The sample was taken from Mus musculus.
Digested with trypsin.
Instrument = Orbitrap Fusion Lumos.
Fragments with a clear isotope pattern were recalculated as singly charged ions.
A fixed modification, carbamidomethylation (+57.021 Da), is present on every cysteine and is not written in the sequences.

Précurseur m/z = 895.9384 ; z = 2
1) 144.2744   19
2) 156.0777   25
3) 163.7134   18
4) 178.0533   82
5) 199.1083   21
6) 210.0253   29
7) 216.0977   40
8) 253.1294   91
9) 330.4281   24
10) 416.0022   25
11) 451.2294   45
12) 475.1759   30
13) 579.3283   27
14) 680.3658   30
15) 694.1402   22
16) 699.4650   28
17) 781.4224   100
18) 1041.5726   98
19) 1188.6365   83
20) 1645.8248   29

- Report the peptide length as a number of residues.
  It has 16 residues.

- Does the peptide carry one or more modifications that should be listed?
  None to report.

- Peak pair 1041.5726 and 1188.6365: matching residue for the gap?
  Between the peaks lies a gap of 147.0639, matching phenylalanine (F), for which the residue mass is 147.0684.

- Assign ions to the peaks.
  [(156.0777, "y(1)"), (199.1083, "internal PT"), (216.0977, "internal TN"), (253.1294, "y(2)"), (451.2294, "y(4)"), (475.1759, "b(5)"), (579.3283, "y(5)"), (680.3658, "y(6)"), (781.4224, "y(7)"), (1041.5726, "y(9)"), (1188.6365, "y(10)")]

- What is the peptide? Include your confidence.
  DTNGSQFFITTKPTPH 99%

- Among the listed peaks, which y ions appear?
  y1, y2, y4, y5, y6, y7, y9 and y10.

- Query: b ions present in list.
  b5.

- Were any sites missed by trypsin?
  The peptide contains none.

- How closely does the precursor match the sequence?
  Compared with the calculated m/z (895.9390), the error amounts to -0.7 ppm.